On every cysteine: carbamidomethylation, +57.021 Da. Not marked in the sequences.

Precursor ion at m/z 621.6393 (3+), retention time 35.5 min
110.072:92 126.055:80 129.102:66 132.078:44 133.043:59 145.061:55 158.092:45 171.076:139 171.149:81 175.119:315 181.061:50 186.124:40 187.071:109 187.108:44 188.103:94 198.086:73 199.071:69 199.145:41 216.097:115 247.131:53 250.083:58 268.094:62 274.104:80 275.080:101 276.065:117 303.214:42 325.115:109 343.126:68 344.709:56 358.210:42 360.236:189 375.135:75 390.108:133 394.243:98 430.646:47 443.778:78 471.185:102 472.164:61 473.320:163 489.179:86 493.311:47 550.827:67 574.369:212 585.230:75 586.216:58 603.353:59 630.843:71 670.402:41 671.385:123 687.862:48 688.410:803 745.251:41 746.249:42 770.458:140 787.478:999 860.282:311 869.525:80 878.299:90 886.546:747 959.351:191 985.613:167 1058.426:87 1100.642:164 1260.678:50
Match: QSSGENCDVVVNTLGKR [99%]
Modified residues: only the fixed ones | Molecular formula: C74H127N25O29S | Error: +0.5 ppm | Share of listed intensity explained: 88% | Source protein: Polymeric immunoglobulin receptor (PIGR, P01833) | Position in protein: 273-289 | Protein's organism: Homo sapiens | Order not shown by the fragments: Q1-S2, S3-E5
Labelled peaks: 175.119 (y1) | 303.214 (y2) | 360.236 (y3) | 473.320 (y4) | 574.369 (y5) | 688.410 (y6) | 344.709 (y6^2) | 787.478 (y7) | 394.243 (y7^2) | 886.546 (y8) | 443.778 (y8^2) | 985.613 (y9) | 493.311 (y9^2) | 1100.642 (y10) | 550.827 (y10^2) | 1260.678 (y11) | 630.843 (y11^2) | 687.862 (y12^2) | 216.097 (b2) | 878.299 (b8) | 158.092 (y1-17) | 670.402 (y6-18) | 671.385 (y6-17) | 770.458 (y7-17) | 869.525 (y8-17) | 198.086 (b2-18) | 199.071 (b2-17) | 343.126 (b4-17) | 471.185 (b5-18) | 472.164 (b5-17) | 585.230 (b6-18) | 586.216 (b6-17) | 745.251 (b7-18) | 860.282 (b8-18) | 959.351 (b9-18) | 1058.426 (b10-18) | 188.103 (a2) | 145.061 (SG internal) | 171.149 (VV-28 internal) | 186.124 (GK internal) | 187.071 (GE internal) | 199.145 (VV internal) | 274.104 (SGE internal) | 275.080 (NC internal) | 276.065 (CD internal) | 375.135 (CDV internal) | 390.108 (NCD internal) | 489.179 (NCDV internal) | 133.043 (imm. C(cam))

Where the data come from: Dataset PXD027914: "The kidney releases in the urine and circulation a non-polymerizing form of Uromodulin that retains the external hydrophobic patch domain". The sample derives from Homo sapiens. Sample details: material: urine; method: Orbitrap Exploris 480, FAIMS 3 compensation voltages, 180 min gradient. The peptides result from digestion with trypsin. Ion dissociation was performed by HCD.